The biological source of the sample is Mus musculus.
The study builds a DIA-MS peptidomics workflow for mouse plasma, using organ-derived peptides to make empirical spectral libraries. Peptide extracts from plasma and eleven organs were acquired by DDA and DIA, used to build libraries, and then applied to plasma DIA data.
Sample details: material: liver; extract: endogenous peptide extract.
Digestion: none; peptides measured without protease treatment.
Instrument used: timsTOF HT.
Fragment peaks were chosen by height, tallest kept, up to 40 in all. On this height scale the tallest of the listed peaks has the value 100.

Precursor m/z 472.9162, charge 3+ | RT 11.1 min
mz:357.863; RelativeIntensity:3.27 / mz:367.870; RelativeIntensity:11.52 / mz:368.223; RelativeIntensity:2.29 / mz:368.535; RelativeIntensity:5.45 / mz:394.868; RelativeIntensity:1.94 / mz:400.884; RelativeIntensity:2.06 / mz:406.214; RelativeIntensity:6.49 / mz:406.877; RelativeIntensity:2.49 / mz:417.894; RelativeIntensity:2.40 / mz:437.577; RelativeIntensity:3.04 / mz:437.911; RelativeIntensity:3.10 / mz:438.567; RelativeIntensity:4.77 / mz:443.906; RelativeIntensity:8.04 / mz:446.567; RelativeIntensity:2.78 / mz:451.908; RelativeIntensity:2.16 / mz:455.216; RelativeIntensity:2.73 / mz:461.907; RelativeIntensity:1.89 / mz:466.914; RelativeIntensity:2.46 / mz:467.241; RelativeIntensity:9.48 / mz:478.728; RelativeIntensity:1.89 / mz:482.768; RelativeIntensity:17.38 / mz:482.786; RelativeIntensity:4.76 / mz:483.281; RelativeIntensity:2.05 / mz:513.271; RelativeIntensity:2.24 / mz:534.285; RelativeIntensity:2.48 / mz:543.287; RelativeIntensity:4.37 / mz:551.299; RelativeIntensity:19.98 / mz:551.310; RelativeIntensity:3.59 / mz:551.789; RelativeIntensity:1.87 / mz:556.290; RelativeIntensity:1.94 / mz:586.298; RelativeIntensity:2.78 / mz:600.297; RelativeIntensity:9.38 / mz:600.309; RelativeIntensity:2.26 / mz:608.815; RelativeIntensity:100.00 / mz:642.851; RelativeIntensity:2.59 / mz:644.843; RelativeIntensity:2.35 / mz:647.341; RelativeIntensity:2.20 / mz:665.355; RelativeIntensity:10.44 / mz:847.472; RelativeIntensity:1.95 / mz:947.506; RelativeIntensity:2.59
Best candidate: SLDHTSIRRGFQ, highly likely
Mods: none | Calculated mass: 1415.7270 Da | Intensity explained: 71% | Bonds covered: 4 of 11 | Protein's organism: Mus musculus | Measured neutral mass: 1415.727 Da
Fragment annotation:
mz:357.863; RelativeIntensity:3.27; assignment:none / mz:367.870; RelativeIntensity:11.52; assignment:y9^3 / mz:368.223; RelativeIntensity:2.29; assignment:none / mz:368.535; RelativeIntensity:5.45; assignment:none / mz:394.868; RelativeIntensity:1.94; assignment:none / mz:400.884; RelativeIntensity:2.06; assignment:none / mz:406.214; RelativeIntensity:6.49; assignment:y10^3 / mz:406.877; RelativeIntensity:2.49; assignment:none / mz:417.894; RelativeIntensity:2.40; assignment:none / mz:437.577; RelativeIntensity:3.04; assignment:none / mz:437.911; RelativeIntensity:3.10; assignment:none / mz:438.567; RelativeIntensity:4.77; assignment:none / mz:443.906; RelativeIntensity:8.04; assignment:y11^3 / mz:446.567; RelativeIntensity:2.78; assignment:none / mz:451.908; RelativeIntensity:2.16; assignment:none / mz:455.216; RelativeIntensity:2.73; assignment:none / mz:461.907; RelativeIntensity:1.89; assignment:none / mz:466.914; RelativeIntensity:2.46; assignment:parent-18^3 / mz:467.241; RelativeIntensity:9.48; assignment:parent-17^3 / mz:478.728; RelativeIntensity:1.89; assignment:none / mz:482.768; RelativeIntensity:17.38; assignment:y8^2 / mz:482.786; RelativeIntensity:4.76; assignment:none / mz:483.281; RelativeIntensity:2.05; assignment:none / mz:513.271; RelativeIntensity:2.24; assignment:none / mz:534.285; RelativeIntensity:2.48; assignment:none / mz:543.287; RelativeIntensity:4.37; assignment:none / mz:551.299; RelativeIntensity:19.98; assignment:y9^2 / mz:551.310; RelativeIntensity:3.59; assignment:none / mz:551.789; RelativeIntensity:1.87; assignment:none / mz:556.290; RelativeIntensity:1.94; assignment:none / mz:586.298; RelativeIntensity:2.78; assignment:none / mz:600.297; RelativeIntensity:9.38; assignment:y10-17^2 / mz:600.309; RelativeIntensity:2.26; assignment:none / mz:608.815; RelativeIntensity:100.00; assignment:y10^2 / mz:642.851; RelativeIntensity:2.59; assignment:none / mz:644.843; RelativeIntensity:2.35; assignment:none / mz:647.341; RelativeIntensity:2.20; assignment:none / mz:665.355; RelativeIntensity:10.44; assignment:y11^2 / mz:847.472; RelativeIntensity:1.95; assignment:none / mz:947.506; RelativeIntensity:2.59; assignment:y8-17